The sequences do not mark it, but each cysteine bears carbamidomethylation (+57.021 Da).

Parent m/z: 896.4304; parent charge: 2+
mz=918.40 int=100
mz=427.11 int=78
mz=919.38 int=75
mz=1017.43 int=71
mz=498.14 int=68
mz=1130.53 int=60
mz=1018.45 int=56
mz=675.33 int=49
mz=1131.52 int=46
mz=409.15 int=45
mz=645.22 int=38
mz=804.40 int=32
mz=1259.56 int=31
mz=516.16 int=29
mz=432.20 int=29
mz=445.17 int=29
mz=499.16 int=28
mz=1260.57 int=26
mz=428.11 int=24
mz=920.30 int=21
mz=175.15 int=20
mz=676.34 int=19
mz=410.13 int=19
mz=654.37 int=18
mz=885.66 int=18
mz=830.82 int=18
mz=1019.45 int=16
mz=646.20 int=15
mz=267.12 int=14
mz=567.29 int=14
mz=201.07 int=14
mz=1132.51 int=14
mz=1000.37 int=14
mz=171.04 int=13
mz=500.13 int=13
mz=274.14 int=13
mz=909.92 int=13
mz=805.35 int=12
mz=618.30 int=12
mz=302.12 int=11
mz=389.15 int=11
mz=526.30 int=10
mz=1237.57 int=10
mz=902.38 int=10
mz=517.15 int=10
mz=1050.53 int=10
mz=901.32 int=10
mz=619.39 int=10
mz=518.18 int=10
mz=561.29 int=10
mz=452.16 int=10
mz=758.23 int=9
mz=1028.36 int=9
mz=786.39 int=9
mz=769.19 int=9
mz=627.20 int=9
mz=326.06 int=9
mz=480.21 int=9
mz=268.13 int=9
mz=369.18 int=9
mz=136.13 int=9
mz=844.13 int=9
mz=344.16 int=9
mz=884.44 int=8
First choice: CLSTAELVNEGGEGTVR
Estimated confidence: 99%
Alternatives: none in contention
Matched intensity: 47%; Protein match: Ferredoxin--NADP reductase (Tery_3658, Q10YF4); Location: 129-145; Species: Trichodesmium erythraeum; Neutral mass: 1790.846 Da
Peak annotations: y9 918.40, y9 13C 919.38, y10 1017.43, y11 1130.53, y10 13C 1018.45, y7 675.33, y11 13C 1131.52, y8 804.40, y12 1259.56, y4 432.20, y12 13C 1260.57, y1 175.15, y7 13C 676.34, b2 or y2 274.14, y8 13C 805.35, y6 618.30, y9-17 901.32, y5 561.29, y8-18 786.39

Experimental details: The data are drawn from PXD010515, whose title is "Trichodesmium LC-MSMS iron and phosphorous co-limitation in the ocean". The sample analysed here came from Trichodesmium erythraeum IMS101. For digestion, trypsin was used. The data come from Orbitrap Fusion. Low-resolution MS/MS; allow 0.5 m/z on fragment masses.